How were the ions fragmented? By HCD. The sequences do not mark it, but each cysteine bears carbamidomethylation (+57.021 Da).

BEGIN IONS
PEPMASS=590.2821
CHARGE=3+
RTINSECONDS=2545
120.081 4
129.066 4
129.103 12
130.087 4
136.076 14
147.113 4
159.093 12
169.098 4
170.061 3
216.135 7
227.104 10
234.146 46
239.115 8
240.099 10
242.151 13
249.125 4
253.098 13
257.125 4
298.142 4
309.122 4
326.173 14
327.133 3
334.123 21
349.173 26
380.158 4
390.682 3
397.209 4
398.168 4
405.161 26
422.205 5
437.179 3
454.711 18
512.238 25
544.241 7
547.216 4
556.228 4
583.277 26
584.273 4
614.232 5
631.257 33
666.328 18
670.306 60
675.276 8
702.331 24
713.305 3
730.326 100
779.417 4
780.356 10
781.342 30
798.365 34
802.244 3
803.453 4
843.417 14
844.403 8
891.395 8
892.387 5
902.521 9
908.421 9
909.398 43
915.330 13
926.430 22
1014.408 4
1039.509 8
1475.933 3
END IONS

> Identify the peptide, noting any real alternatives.
WM[+15.9949]APEVIQQSAYDSK (high)

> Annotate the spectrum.
129.103: y1-H2O, 130.087: y1-NH3, 136.076: Y immonium, 147.113: y1, 159.093: W immonium, 169.098: int AP, 216.135: y2-H2O, 227.104: int PE, 234.146: y2, 242.151: int IQ, 257.125: int QQ, 298.142: int APE, 326.173: int PEV, 334.123: b2, 349.173: y3, 390.682: y7-H2O++, 397.209: int APEV, 405.161: b3, 454.711: y8-H2O++, 512.238: y4, 583.277: y5, 584.273: prec-H2O+++, 631.257: b5, 666.328: b6-CH4SO, 670.306: y6, 702.331: a6, 730.326: b6, 779.417: b7-CH4SO, 780.356: y7-H2O, 781.342: y7-NH3, 798.365: y7, 843.417: b7, 908.421: y8-H2O, 909.398: y8-NH3, 926.430: y8, 1039.509: y9

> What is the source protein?
Serine/threonine-protein kinase 26 (STK26, Q9P289), residues 185 to 199.

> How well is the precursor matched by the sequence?
theoretical_mz=590.2785; error=+6.0 ppm.

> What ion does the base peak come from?
m/z 730.326 is assigned as b6, that is, the first 6 residues (WMAPEV), charge 1+.